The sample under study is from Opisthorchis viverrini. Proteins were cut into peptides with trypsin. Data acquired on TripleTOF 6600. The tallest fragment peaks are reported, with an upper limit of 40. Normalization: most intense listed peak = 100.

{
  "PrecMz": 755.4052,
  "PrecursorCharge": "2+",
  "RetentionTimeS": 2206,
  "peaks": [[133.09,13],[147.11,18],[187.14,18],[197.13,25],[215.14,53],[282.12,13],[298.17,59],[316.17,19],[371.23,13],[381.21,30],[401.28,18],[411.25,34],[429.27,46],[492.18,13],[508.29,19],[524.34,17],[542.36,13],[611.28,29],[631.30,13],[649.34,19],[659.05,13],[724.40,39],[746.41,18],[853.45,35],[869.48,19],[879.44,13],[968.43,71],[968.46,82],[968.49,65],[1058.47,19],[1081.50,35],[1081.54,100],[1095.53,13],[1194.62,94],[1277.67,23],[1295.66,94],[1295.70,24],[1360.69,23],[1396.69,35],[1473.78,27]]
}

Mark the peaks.
y1 at 147.11; a2 at 187.14; b2-H2O at 197.13; b2 at 215.14; b3-H2O at 298.17; y3 at 381.21; a4 at 401.28; b4-H2O at 411.25; b4 at 429.27; b5-H2O at 524.34; b5 at 542.36; y5 at 611.28; y6 at 724.40; precursor-H2O 2+ at 746.41; y7 at 853.45; y8 at 968.46; y9 at 1081.54; y10 at 1194.62; y11-H2O at 1277.67; y11 at 1295.66; y12 at 1396.69

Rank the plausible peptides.
LTTLLDELTEAYK
Reliability: very strong

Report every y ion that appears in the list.
y1, y3, y5, y6, y7, y8, y9, y10, y11 and y12.